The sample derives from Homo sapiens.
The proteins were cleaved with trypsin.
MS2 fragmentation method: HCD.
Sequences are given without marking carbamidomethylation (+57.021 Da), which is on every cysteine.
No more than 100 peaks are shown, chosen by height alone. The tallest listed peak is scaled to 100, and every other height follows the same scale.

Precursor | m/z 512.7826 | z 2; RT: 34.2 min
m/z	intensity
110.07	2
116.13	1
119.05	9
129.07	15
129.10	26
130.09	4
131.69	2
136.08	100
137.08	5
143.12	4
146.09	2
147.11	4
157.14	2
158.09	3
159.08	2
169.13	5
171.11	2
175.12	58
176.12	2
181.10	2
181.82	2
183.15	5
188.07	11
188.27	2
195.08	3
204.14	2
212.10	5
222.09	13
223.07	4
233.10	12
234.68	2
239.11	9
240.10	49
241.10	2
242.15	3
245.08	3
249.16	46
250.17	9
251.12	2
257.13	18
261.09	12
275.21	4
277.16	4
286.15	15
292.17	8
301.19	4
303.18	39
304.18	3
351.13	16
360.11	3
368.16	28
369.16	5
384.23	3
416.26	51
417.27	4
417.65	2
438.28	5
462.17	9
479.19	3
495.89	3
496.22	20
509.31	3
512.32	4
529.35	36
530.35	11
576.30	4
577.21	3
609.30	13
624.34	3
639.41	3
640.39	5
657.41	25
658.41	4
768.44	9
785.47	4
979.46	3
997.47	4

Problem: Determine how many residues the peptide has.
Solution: It has 8 residues.

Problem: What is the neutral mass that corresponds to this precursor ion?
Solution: 1023.551 Da, the result of (m/z minus 1.00728) times 2.

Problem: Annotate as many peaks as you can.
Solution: 158.09 is y1-NH3, 175.12 is y1, 176.12 is y1 13C, 212.10 is a2, 222.09 is b2-H2O, 223.07 is b2-NH3, 240.10 is b2, 241.10 is b2 13C, 242.15 is internal QL, 257.13 is internal QQ, 286.15 is y2-NH3, 303.18 is y2, 304.18 is y2 13C, 351.13 is b3-NH3, 368.16 is b3, 369.16 is b3 13C, 416.26 is y3, 417.27 is y3 13C, 479.19 is b4-NH3, 496.22 is b4, 529.35 is y4, 530.35 is y4 13C, 609.30 is b5, 640.39 is y5-NH3, 657.41 is y5, 658.41 is y5 13C, 768.44 is y6-NH3, 785.47 is y6

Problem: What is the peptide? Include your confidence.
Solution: [Gln->pyro-Glu]-QQQQLLQR
Reliability: 0.99